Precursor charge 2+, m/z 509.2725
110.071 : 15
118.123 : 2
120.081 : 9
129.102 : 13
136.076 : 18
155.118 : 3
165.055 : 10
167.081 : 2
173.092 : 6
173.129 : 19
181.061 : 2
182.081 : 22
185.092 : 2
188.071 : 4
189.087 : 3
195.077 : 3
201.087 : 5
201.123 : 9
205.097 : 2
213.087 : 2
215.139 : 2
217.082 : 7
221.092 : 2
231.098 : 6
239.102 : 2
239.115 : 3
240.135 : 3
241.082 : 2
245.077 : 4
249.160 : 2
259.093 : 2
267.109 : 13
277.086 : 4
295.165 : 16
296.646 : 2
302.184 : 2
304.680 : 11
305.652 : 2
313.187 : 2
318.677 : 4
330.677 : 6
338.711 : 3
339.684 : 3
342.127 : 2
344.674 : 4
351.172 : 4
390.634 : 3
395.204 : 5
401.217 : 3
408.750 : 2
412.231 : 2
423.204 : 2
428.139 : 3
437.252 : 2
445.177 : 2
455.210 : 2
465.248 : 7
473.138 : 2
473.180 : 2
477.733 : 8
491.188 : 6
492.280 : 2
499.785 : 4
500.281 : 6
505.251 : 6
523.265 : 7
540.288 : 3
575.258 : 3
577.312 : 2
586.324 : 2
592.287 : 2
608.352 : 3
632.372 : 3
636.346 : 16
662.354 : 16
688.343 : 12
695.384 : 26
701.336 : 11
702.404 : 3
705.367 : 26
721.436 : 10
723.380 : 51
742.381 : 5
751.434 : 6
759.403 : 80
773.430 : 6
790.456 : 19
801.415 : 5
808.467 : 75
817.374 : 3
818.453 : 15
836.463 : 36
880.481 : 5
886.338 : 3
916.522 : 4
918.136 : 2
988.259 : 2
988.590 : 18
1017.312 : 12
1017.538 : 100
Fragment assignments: 1017.538 [precursor], 808.467 [a(7)], 723.380 [b(6)], 836.463 [b(7)], 695.384 [a(6)], 705.367 [b(6)-18], 182.081 [y(1)], 136.076 [immonium Y], 636.346 [b(5)], 295.165 [y(2)], 818.453 [b(7)-18], 110.071 [immonium H], 267.109 [b(2)], 523.265 [b(4)], 505.251 [b(4)-18], 751.434 [y(6)], 880.481 [y(7)], 395.204 [b(3)], 318.677 [b(5)^2], 608.352 [a(5)], 239.115 [a(2)]
Possible peptides:
1. HEKQISLY | 99%
PTMs: none
Formula: C46H72N12O14
Theoretical neutral mass: 1016.5291 Da
Matched intensity: 50%
Backbone bonds with an ion: 7 of 7
Source protein: Vacuolar protein sorting-associated protein 41 homolog (VPS41, P49754)
Species: Homo sapiens

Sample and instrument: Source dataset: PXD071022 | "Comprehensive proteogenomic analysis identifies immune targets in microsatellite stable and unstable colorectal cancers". The biological source of the sample is Homo sapiens. Take into account that no protease digestion was applied to these peptides. Tandem mass spectra were obtained on Orbitrap Ascend.